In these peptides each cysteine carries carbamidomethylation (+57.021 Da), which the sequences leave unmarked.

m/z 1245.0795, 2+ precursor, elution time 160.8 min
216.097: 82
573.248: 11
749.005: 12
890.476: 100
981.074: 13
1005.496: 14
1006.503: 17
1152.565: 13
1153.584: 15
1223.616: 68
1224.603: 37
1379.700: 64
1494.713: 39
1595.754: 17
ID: SQIDESSFTDGVAFDGSSIRGWK 0.90
Formula: C108H161N29O39 | Theoretical neutral mass: 2488.1506 Da | Intensity explained: 85% | Bonds covered: 9 of 22 | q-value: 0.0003 | Neutral mass: 2488.144 Da
Marked peaks: y8 = 890.476 | y9 = 1005.496 | y10 = 1152.565 | y11 = 1223.616 | y13 = 1379.700 | y14 = 1494.713 | y15 = 1595.754 | b2 = 216.097 | b5 = 573.248 | y9 isotope = 1006.503

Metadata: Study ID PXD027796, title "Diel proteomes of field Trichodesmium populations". The sample: organism: Trichodesmium; material: colonies of mixed morphology; setting: open ocean surface, subtropical Atlantic; extract: SDS protein extract, tryptic digest. Peptides were generated by digestion with trypsin. The instrument was Q Exactive HF.